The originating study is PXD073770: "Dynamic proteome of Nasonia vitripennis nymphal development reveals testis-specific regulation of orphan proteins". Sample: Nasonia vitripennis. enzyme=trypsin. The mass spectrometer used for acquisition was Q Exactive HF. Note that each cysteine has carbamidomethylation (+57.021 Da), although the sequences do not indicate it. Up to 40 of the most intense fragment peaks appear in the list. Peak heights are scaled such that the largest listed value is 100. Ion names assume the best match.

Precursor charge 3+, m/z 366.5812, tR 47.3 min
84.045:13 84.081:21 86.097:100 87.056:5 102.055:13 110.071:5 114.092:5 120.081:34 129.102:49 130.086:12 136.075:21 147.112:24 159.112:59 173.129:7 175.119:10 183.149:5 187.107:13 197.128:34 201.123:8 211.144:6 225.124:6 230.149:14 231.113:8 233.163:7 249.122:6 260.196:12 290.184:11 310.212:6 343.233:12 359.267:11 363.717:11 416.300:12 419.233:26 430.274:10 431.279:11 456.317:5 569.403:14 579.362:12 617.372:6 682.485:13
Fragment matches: y1 +K 147.112; y2 +L 260.196; y3 +V 359.267; y5 +PI 569.403; y6 +L 682.485; y8 2+ +TK 456.317; b2 +SV 187.107; y1-H2O 129.102; y1-NH3 130.086; a2 159.112; int(VT-CO) 173.129; int(LP-CO) 183.149; int(VT) 201.123; int(LP) 211.144; int(TK) 230.149; int(PIV) 310.212; int(TKL) 343.233; Imm-K-NH3 84.081; Imm-L/I 86.097
Best candidate: SVTKLPIVLK
ID confidence: high, 99%
Runners-up: nothing close
Formula: C52H96N12O13 | Monoisotopic mass: 1096.7220 Da | Precursor error: -0.2 ppm | Intensity explained: 60%